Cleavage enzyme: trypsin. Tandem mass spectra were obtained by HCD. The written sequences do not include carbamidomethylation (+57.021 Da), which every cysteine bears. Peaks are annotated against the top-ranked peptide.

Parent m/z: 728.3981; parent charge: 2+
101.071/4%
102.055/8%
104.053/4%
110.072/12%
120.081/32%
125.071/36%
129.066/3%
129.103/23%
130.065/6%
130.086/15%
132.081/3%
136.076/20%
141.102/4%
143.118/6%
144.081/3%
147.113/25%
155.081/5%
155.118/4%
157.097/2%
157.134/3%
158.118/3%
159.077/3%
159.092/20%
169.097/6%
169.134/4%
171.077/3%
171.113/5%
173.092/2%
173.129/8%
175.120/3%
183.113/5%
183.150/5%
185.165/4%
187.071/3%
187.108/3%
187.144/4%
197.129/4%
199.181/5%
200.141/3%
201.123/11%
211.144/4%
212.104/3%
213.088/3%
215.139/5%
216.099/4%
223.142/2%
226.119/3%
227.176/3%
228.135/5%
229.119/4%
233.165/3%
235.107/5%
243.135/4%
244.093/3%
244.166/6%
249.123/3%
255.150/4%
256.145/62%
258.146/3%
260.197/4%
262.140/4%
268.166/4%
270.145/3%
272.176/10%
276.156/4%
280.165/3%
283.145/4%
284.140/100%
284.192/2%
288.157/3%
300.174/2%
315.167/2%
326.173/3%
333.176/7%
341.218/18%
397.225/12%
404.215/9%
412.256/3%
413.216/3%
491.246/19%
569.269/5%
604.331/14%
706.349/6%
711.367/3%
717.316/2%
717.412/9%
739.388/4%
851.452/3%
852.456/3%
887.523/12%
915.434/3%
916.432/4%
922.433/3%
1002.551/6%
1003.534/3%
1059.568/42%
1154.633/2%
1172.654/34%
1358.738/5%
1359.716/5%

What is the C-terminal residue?
It is lysine (K).

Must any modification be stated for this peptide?
No, none to report.

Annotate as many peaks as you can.
b2 = 284.140; a2 = 256.145; y11 = 1059.568; y12 = 1172.654; y1 = 147.113; y1-H2O = 129.103; W immonium = 159.092; y5 = 491.246; y1-NH3 = 130.086; y6 = 604.331; b3 = 397.225; y9 = 887.523; int. LS = 201.123; int. WL-CO = 272.176; y4 = 404.215; y7 = 717.412; E immonium = 102.055; int. LS-CO = 173.129; y3 = 333.176; y10 = 1002.551; int. LG-CO = 143.118; int. LG = 171.113; y13 = 1358.738; b5 = 569.269; int. LL-CO = 199.181; int. LS-H2O = 183.113; int. AG-CO = 101.071; y2 = 276.156; int. SAG = 216.099; y2-H2O = 258.146; int. GE = 187.071; b8 = 852.456; int. AG = 129.066; int. LL = 227.176; int. SA = 159.077; y12-H2O = 1154.633; int. WL = 300.174; y3-H2O = 315.167

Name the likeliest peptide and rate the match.
PWLGDGLLLSAGEK [firm]